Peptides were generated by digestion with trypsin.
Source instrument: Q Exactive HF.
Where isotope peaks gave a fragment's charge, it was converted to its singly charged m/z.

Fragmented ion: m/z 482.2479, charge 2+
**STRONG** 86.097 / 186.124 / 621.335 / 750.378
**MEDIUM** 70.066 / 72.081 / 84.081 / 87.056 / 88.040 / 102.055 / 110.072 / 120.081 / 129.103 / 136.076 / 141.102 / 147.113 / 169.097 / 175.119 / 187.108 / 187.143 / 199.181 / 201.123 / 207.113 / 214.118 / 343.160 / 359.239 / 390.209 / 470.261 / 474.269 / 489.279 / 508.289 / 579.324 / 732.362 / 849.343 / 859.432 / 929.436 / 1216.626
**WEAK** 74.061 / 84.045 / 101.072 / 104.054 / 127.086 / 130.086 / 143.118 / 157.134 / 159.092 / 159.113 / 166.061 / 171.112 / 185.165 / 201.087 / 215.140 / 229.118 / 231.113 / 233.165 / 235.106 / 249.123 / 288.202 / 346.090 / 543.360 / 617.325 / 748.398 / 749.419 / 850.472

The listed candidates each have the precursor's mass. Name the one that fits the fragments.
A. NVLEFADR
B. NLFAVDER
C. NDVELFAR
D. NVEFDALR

Final answer: D, NVEFDALR.

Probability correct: 0.99
Labelled peaks:
ion	m/z
V immonium	72.081
E-H2O immonium	84.045
L/I immonium	86.097
a1	87.056
D immonium	88.040
E immonium	102.055
F immonium	120.081
y1	175.119
a2	186.124
internal VE-CO	201.123
b2	214.118
internal VE	229.118
y2	288.202
b3	343.160
y3	359.239
y4	474.269
y5	621.335
y6-H2O	732.362
y6	750.378